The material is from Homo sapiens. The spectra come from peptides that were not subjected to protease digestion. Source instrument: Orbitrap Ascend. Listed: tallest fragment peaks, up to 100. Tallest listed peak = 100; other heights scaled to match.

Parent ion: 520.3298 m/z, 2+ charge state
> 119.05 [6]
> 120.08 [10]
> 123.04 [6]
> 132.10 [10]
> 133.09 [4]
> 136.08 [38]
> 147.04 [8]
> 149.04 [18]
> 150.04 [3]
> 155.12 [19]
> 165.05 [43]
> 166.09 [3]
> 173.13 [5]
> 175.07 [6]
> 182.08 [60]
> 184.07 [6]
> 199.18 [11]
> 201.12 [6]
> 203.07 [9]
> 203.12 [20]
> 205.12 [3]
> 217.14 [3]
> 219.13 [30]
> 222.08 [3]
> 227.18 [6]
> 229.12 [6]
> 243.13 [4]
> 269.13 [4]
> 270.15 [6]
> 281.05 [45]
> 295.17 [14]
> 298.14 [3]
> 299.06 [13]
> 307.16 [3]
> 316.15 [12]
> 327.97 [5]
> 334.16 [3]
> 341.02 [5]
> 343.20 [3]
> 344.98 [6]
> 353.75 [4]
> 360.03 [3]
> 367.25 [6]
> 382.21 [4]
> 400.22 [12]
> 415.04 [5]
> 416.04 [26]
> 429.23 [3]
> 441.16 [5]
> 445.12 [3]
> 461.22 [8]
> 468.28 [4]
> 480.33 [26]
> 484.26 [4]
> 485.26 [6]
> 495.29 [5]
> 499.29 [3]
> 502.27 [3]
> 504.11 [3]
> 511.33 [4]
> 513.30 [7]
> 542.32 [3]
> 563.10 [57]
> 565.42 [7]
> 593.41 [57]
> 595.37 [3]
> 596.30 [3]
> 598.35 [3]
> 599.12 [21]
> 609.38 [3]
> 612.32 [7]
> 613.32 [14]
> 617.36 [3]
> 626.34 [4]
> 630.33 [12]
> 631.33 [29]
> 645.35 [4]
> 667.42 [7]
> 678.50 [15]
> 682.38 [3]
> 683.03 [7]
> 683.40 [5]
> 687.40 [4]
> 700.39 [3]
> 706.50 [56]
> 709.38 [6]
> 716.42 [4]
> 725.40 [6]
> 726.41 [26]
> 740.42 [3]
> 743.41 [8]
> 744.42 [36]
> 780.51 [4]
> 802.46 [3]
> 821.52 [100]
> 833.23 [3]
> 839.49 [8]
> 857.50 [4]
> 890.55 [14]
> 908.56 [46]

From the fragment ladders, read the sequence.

The precursor appears at m/z 520.3298 with charge 2+; its neutral mass is 1038.645 Da.

The y ladder begins at 19.018 (water plus a proton) and is read from the C-terminus:
y1 132.10: +113.08 = L/I
y2 219.13: +87.03 = S
y3 334.16: +115.03 = D
MH+ - last y ion: 705.49 = an unresolved gap

The b series is read from the N-terminus and starts from a proton (1.007):
b? 367.25: +366.24 = an unresolved gap
b? 480.33: +113.08 = L/I
b? 593.41: +113.08 = L/I
b? 706.50: +113.09 = L/I
b? 821.52: +115.02 = D
b? 908.56: +87.04 = S
Between the last b ion and the whole peptide (MH+ - H2O): 113.08 = L/I

Reading, N- to C-terminus: <gap 366.24>LLLDSL (unresolved stretches are given as masses). Each L may be isoleucine.

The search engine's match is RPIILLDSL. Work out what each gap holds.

The gap of 366.24 is RPI, calculated 366.238.
The whole peptide comes to 1038.644 Da, against 1038.645 measured.

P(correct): 0.99
Annotation:
132.10 y1
201.12 y2-H2O
219.13 y2
316.15 y3-H2O
334.16 y3
353.75 b6(2+)
367.25 b3
429.23 y4-H2O
480.33 b4
511.33 precursor-H2O(2+)
542.32 y5-H2O
565.42 a5
593.41 b5
678.50 a6
706.50 b6
821.52 b7
890.55 b8-H2O
908.56 b8